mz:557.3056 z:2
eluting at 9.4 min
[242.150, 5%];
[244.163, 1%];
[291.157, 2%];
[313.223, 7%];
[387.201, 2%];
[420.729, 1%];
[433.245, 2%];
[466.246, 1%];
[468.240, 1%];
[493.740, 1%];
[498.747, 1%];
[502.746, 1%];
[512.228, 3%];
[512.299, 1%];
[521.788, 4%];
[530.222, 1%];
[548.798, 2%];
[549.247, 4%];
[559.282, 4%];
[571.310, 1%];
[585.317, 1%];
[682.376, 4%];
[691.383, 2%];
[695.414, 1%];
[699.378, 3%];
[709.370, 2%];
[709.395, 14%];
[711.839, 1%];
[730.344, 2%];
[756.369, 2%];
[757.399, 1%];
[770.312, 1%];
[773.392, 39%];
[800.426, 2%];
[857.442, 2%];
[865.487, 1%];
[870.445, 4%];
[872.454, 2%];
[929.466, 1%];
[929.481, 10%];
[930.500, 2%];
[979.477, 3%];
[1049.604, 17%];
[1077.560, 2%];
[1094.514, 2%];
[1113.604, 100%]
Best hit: ALGVPM[Oxidation]REPK - 99%
Modifications: oxidation on M6
Chemical formula: C48H84N14O14S
Calculated mass: 1112.6012 Da
Precursor mass error: -4.1 ppm
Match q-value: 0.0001
Neutral mass: 1112.597 Da
Order taken from the database: P5-E8, P9-K10
Fragment ions:
242.150	b3
244.163	y2
387.201	y6^2+
521.788	y9^2+
548.798	prec-NH3^2+
709.395	y6-CH4SO
756.369	y6-NH3
773.392	y6
865.487	y8-CH4SO
870.445	b8
872.454	y7
929.481	y8
1113.604	prec

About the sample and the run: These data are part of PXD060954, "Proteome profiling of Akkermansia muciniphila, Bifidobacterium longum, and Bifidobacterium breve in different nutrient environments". Sample from Akkermansia muciniphila ATCC BAA-835. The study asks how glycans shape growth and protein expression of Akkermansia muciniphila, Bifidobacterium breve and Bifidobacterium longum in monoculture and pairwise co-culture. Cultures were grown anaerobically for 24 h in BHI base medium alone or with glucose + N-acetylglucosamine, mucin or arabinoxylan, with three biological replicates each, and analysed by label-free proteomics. Sample details: strain: ATCC BAA-835; treatment: monoculture; medium: BHI base medium; material: cell pellet; time: 24 h. Proteins were digested with trypsin. Instrument = timsTOF Pro.